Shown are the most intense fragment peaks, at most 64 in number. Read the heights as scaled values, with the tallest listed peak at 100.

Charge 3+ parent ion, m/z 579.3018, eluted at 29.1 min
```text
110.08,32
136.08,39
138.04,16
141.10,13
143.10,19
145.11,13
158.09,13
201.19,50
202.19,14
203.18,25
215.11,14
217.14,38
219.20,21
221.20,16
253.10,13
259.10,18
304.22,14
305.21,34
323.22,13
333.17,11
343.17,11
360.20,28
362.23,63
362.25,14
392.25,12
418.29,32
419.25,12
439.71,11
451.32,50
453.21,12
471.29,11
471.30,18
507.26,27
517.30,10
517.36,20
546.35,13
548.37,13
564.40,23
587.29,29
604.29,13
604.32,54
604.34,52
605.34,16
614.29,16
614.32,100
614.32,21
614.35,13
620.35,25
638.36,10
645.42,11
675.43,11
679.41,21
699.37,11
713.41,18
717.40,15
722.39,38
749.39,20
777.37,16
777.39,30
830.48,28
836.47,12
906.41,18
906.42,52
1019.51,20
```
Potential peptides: {"(itraq8)-GHDYELLPFGAGR": "very high"}
Molecular formula: C72[13C]7H118N21[15N]O22
Monoisotopic mass: 1734.8996 Da
Share of listed intensity explained: 35%
Backbone bonds with an ion: 6 of 12
Neutral mass: 1734.884 Da
Peaks accounted for: 136.08: imm Y; 158.09: y1-NH3; 215.11: y2-NH3; 305.21: tag ion; 343.17: y4-NH3; 360.20: y4; 471.29: LLPF internal; 471.30: a2; 587.29: y6-NH3; 604.32: y6; 614.32: b3; 717.40: y7; 749.39: a4; 777.39: b4; 830.48: y8; 906.42: b5; 1019.51: b6

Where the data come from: Sample: Arachis hypogaea. Conditions of this sample: run type: fraction series; material: shell; extract: high-pH reversed-phase peptide fraction; itraq channels: mixed treatment conditions. Enzyme used for proteolysis: trypsin. MS/MS acquired on TripleTOF 5600.